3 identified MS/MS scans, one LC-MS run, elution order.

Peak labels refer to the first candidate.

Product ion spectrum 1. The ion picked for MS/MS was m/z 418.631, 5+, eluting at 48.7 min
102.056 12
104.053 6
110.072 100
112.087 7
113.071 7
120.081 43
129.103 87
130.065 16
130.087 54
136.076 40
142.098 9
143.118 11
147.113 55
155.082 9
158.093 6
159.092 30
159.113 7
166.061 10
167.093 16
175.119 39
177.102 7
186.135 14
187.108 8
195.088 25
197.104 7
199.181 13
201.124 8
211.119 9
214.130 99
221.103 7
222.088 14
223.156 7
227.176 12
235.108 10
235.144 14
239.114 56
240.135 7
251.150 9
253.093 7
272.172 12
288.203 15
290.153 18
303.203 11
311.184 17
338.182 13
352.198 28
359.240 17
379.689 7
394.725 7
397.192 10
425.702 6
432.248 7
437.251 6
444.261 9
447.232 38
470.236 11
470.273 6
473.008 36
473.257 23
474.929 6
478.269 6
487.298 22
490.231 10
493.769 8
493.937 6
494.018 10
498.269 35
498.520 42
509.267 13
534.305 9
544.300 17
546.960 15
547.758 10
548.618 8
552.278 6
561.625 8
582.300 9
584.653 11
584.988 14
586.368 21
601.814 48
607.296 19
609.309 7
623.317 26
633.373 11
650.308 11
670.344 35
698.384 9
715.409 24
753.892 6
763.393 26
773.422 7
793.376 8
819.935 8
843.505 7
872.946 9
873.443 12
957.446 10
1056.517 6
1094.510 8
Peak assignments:
147.11,y1 +K
303.20,y3 +GV
432.25,y4 +E
773.42,y7 +PML
544.30,y10^2+ +SAR
601.81,y11^2+ +D
670.34,y12^2+ +H
447.23,y12^3+
763.39,y14^2+ +SV
509.27,y14^3+
819.94,y15^2+ +L
546.96,y15^3+
584.65,y16^3+ +I
201.12,b2 +VT
338.18,b3 +H
444.26,b8^2+
129.10,y1-H2O
130.09,y1-NH3
633.37,b6-H2O
698.38,b13-H2O^2+
352.20,internal THI
437.25,internal LSVH
102.06,Imm-E
104.05,Imm-M
110.07,Imm-H
112.09,Imm-R-NH3
584.99,y16^3+ M+1
Possible identities:
#1 VTHILSVHDSARPMLEGVK (prob. 99%)

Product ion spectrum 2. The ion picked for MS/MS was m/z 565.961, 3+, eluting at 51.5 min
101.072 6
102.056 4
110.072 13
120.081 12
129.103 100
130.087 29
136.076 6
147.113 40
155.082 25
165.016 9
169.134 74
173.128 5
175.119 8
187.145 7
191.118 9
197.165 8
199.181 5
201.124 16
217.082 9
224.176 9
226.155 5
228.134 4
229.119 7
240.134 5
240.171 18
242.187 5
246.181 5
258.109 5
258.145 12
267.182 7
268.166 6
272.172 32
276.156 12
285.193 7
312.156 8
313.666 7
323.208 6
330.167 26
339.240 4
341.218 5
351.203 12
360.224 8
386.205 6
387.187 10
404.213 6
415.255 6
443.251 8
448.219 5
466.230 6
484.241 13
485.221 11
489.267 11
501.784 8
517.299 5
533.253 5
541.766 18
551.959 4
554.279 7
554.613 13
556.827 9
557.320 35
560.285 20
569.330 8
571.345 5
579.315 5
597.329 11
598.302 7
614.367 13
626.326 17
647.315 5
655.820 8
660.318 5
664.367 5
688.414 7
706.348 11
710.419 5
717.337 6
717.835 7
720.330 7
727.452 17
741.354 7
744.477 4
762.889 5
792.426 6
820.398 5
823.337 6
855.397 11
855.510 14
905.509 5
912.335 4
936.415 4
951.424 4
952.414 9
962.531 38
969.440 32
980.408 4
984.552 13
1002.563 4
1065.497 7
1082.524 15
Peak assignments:
147.11,y1 +K
246.18,y2 +V
360.22,y3 +N
489.27,y4 +E
626.33,y5 +H
313.67,y5^2+
741.35,y6 +D
855.40,y7 +N
969.44,y8 +N
485.22,y8^2+
1082.52,y9 +I
541.77,y9^2+
598.30,y10^2+ +I
655.82,y11^2+ +D
706.35,y12^2+ +T
762.89,y13^2+ +L
285.19,b2 +[+43.0058]-KL
129.10,y1-H2O
130.09,y1-NH3
951.42,y8-H2O
952.41,y8-NH3
1065.50,y9-NH3
533.25,y9-NH3^2+
267.18,b2-H2O
268.17,b2-NH3
484.24,b4-NH3
597.33,b5-NH3
660.32,b11-NH3^2+
717.34,b12-NH3^2+
560.29,p-NH3^3+
312.16,internal LTD-H2O
330.17,internal LTD
341.22,internal IIN
443.25,internal LTDI
102.06,Imm-E
110.07,Imm-H
717.84,b12-NH3^2+ M+1
Possible identities:
#1 [+43.0058]-KLTDIINNDHENVK (prob. 99%)

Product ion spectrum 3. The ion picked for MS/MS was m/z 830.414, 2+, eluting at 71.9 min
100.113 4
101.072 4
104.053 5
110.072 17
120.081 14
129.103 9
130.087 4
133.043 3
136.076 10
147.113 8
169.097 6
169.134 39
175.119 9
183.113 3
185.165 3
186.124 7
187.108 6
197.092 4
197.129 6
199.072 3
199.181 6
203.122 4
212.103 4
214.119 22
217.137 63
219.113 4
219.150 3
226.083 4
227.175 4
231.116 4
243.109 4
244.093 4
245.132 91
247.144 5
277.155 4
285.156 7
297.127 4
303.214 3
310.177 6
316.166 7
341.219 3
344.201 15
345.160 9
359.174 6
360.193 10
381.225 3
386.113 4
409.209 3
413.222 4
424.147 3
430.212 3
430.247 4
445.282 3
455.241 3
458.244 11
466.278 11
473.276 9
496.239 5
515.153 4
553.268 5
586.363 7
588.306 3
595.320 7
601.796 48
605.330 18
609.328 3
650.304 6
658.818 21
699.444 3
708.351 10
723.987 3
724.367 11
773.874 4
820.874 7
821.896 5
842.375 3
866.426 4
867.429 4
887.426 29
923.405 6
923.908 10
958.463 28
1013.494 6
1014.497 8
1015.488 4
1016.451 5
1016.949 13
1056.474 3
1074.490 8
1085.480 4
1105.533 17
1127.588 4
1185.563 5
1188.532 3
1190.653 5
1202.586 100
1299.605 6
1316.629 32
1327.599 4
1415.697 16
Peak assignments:
147.11,y1 +K
303.21,y2 +R
466.28,y3 +Y
595.32,y4 +E
724.37,y5 +E
887.43,y6 +Y
958.46,y7 +A
1105.53,y8 +F
553.27,y8^2+
1202.59,y9 +P
601.80,y9^2+
1316.63,y10 +N
658.82,y10^2+
1415.70,y11 +V
708.35,y11^2+
773.87,y12^2+ +M
245.13,b2 +LM
344.20,b3 +V
458.24,b4 +N
129.10,y1-H2O
130.09,y1-NH3
1185.56,y9-NH3
1299.61,y10-NH3
650.30,y10-NH3^2+
217.14,a2
430.25,a4
821.90,p-NH3^2+
186.12,internal VN-CO
203.12,internal MV-CO
212.10,internal NP
214.12,internal VN
219.11,internal FA
231.12,internal MV
316.17,internal PFA
345.16,internal MVN
359.17,internal NPF
430.21,internal NPFA
104.05,Imm-M
120.08,Imm-F
136.08,Imm-Y
Possible identities:
#1 LMVNPFAYEEYRK (prob. 99%)

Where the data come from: The sample under study is from Homo sapiens. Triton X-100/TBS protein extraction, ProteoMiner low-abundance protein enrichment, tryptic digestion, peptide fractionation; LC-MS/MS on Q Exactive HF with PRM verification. Recorded for this sample: material: bladder tissue; method: LC-MS/MS, Q Exactive HF. Peptides were generated by digestion with trypsin. Ion dissociation was performed by HCD.